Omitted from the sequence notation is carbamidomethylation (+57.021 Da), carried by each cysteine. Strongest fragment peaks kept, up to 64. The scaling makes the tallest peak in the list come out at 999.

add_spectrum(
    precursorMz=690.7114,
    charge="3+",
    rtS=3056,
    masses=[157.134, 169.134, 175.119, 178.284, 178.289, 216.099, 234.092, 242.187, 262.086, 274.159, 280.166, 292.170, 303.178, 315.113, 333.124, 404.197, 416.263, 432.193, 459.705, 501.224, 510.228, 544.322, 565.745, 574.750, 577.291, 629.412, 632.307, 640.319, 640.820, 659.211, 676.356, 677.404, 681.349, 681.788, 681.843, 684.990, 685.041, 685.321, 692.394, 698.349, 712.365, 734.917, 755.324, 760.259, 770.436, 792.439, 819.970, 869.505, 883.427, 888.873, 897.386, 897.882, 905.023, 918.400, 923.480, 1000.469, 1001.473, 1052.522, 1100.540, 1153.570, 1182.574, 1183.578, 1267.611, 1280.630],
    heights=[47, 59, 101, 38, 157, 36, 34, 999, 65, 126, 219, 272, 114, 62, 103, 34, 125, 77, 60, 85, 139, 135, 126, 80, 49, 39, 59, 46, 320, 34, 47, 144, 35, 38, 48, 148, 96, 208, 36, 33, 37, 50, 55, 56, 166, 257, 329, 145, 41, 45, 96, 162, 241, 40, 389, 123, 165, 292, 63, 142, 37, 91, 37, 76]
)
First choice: CTAVVADVRDPASVAAAIKR
Chance of being right: 90%
Also possible: none close
Precursor error: +3.5 ppm
Explained intensity: 22%
Cleavages seen: 8 of 19
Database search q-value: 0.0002
Precursor neutral mass: 2069.112 Da
Order not fixed by the main ion series: C1-T2, V8-V14, A15-K19
Peak annotations: 175.12 y1 | 234.09 a2 | 262.09 b2 | 315.11 b3-H2O | 333.12 b3 | 404.20 a4 | 432.19 b4 | 629.41 y6 | 677.40 y13^2 | 685.04 precursor-NH3^3 | 734.92 y14^2 | 770.44 y15^2 | 819.97 y16^2 | 869.51 y17^2 | 905.02 y18^2

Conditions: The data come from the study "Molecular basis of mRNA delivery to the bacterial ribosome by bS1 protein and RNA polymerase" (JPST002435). The specimen is from Escherichia coli. Sample details: fraction: peptide SEC fraction 9. Digestion: trypsin. Mass spectrometer Orbitrap Fusion Lumos, fragmentation HCD.